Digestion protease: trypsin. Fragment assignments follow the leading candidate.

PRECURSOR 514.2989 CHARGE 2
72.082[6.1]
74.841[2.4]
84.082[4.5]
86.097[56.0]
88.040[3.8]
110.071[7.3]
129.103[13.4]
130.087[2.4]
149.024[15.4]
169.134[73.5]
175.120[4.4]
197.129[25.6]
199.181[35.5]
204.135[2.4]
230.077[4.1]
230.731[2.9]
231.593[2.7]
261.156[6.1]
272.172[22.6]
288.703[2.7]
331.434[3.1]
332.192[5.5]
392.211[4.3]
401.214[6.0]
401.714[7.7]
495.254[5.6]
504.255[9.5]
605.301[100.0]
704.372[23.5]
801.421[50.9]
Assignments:
imm. V	72.082
imm. L/I	86.097
internal PV-CO	169.134
y1	175.120
internal PV	197.129
a2	199.181
y7-H2O++	392.211
y7++	401.214
y4	504.255
y5	605.301
y6	704.372
y7	801.421
Top hit: LIPVTSQNR
Confidence in the match: confident
Modified residues: none
Formula: C44H78N14O14
Precursor error: +1.0 ppm
Share of listed intensity explained: 78%
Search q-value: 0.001
Precursor neutral mass: 1026.583 Da